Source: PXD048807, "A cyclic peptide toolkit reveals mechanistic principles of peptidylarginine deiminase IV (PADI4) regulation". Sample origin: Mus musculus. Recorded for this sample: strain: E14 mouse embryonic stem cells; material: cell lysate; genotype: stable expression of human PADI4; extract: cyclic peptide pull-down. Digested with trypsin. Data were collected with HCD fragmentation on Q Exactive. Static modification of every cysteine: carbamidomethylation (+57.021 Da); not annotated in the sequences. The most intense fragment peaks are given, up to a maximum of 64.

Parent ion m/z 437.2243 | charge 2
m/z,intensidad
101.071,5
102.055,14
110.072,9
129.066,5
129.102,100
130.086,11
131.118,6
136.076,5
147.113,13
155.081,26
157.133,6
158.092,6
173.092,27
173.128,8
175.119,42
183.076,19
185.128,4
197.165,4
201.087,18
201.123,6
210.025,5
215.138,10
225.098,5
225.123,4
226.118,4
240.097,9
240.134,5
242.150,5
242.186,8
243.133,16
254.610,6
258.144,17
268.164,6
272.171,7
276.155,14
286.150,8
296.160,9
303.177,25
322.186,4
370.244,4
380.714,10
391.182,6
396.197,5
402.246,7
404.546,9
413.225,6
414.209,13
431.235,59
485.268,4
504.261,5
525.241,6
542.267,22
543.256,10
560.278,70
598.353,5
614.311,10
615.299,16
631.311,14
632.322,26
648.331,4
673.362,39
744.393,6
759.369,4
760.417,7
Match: EALEQQR (high)
Elemental formula: C35H60N12O14; Theoretical neutral mass: 872.4352 Da; Error: -1.3 ppm; Matched intensity: 50%; Backbone bonds with an ion: 6 of 6; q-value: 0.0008; Source protein: SWI/SNF complex subunit SMARCC1 (Smarcc1, P97496); Position in protein: 925-931; Protein's organism: Mus musculus
What each peak is:
101.071: imm Q
102.055: a1
157.133: int. AL-28
158.092: y1-17
173.092: a2
175.119: y1
183.076: b2-18
185.128: int. AL
201.087: b2
215.138: int. LE-28
225.123: int. LE-18
243.133: int. LE
286.150: y2-17
296.160: b3-18
303.177: y2
413.225: y3-18
414.209: y3-17
431.235: y3
542.267: y4-18
543.256: y4-17
560.278: y4
673.362: y5
744.393: y6